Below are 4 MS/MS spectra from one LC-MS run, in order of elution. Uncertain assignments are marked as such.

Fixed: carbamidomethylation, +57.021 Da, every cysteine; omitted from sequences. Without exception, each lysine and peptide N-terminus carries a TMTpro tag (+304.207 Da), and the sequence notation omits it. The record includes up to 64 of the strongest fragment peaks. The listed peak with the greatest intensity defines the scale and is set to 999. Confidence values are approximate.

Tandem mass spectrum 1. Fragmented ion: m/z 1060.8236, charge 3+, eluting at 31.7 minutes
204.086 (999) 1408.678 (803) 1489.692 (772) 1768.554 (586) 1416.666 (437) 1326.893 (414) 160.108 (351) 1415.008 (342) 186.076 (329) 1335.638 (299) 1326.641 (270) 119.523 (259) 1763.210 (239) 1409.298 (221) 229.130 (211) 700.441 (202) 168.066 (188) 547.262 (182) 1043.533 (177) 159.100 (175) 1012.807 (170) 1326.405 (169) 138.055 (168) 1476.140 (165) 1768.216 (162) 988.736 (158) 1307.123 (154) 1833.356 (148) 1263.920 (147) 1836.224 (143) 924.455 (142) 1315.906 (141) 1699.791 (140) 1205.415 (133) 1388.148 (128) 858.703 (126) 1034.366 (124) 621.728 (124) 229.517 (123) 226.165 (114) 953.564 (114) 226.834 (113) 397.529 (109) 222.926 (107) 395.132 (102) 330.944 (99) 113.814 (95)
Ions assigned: none made
Best match: not identified

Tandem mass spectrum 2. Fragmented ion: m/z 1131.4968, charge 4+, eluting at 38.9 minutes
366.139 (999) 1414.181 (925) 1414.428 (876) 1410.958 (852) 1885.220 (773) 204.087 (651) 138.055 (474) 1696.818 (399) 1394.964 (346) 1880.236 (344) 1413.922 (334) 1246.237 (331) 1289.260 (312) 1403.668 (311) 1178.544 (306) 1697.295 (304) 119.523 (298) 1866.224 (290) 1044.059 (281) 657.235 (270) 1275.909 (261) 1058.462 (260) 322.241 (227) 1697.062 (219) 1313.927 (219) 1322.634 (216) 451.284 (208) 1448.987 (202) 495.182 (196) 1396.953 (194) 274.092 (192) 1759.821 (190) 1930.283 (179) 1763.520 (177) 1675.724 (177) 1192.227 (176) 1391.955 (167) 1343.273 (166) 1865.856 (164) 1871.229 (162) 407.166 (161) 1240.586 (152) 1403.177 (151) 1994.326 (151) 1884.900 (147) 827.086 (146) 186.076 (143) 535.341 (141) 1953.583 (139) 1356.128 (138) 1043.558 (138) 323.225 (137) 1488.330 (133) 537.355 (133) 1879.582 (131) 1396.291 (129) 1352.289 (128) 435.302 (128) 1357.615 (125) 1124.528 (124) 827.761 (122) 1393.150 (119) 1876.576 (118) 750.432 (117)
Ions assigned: none made
Best match: unassigned

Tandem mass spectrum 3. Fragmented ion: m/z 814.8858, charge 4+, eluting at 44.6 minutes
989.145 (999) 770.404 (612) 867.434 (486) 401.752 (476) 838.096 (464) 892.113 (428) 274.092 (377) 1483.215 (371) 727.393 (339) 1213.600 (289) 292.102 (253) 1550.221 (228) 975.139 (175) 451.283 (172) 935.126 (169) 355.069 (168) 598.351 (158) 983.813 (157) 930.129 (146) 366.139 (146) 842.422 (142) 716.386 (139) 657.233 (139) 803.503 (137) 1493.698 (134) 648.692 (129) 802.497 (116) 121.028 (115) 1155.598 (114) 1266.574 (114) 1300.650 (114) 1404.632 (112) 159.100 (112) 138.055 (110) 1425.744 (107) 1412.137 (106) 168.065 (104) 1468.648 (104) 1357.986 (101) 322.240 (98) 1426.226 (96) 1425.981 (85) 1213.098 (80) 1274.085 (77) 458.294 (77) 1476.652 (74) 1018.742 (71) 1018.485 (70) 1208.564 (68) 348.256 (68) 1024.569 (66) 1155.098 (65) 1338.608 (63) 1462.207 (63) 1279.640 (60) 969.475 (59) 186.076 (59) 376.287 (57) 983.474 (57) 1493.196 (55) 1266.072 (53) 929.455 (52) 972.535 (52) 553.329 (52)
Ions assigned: none made
Best match: unassigned

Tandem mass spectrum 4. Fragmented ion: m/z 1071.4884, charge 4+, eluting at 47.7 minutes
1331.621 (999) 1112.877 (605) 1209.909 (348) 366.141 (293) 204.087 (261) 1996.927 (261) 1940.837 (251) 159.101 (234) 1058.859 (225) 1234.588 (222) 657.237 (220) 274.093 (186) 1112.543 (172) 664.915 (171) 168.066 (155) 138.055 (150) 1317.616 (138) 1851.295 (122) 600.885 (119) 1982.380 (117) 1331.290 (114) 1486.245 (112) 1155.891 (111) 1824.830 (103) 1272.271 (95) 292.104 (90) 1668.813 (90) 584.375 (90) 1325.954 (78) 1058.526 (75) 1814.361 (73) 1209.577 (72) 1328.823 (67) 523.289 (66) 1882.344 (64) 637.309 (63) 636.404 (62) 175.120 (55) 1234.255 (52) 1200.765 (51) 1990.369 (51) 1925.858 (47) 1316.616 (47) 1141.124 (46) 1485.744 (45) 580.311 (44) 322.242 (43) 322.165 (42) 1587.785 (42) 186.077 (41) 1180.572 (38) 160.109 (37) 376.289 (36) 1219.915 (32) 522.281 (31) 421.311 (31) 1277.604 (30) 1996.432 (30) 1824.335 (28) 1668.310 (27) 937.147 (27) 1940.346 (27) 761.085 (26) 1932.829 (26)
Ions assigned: none made
Best match: no reliable match

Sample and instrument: The biological source of the sample is Homo sapiens. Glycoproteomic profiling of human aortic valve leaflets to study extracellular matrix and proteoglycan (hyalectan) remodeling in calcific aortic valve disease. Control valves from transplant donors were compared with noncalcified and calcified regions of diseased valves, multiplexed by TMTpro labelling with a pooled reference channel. Recorded for this sample: material: aortic valve leaflet; extract: guanidine HCl extract, glycopeptide enriched (HILIC-Z); multiplexed groups: control valve, noncalcified and calcified regions of diseased valve, pooled reference. Cleaved with trypsin. Peptides were fragmented with EThcD and the spectra were recorded on Orbitrap Ascend.